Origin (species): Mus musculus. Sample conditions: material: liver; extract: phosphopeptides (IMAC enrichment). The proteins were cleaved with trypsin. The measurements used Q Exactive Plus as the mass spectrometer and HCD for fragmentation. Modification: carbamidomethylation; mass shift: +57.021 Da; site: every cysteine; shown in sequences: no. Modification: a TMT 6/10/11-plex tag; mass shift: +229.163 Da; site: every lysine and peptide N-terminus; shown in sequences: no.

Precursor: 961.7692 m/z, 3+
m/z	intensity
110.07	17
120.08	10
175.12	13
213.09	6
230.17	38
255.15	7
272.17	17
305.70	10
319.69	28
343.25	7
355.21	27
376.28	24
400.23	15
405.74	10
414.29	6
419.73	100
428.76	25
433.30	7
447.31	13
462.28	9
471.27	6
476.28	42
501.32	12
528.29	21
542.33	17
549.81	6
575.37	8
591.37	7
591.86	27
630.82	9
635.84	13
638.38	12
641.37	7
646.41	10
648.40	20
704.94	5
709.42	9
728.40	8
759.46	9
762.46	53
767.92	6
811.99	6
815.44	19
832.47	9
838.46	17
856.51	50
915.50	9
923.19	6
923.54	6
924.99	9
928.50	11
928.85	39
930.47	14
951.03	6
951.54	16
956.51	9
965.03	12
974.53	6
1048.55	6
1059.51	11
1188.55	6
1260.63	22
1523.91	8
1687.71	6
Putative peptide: ALSHAELFGDES(+79.97)EEEDSSLGAGAPR [firm]
PTMs: phosphorylation on S12
Calculated monoisotopic mass: 2882.2810 Da
Share of listed intensity explained: 49%
Bond coverage: 18 of 24
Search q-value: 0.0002
Protein: RNA exonuclease 1 homolog (Rexo1, Q7TT28)
Residues: 503-527
Species: Mus musculus
Observed mass: 2882.286 Da
Identified fragments: 419.73 (b6++) | 476.28 (b7++) | 230.17 (intact tag) | 319.69 (b4++) | 355.21 (b5++) | 528.29 (y6) | 815.44 (y9) | 272.17 (y2) | 110.07 (imm H) | 838.46 (b6) | 951.54 (b7) | 400.23 (y4) | 175.12 (y1) | 635.84 (b10++) | 638.38 (b4) | 501.32 (b3) | 1059.51 (y11) | 120.08 (imm F) | 709.42 (b5) | 728.40 (y8) | 641.37 (y7) | 255.15 (y2-NH3) | 1188.55 (y12) | 1687.71 (y17-H3PO4) | 414.29 (b2) | 549.81 (b8++) | 471.27 (y5)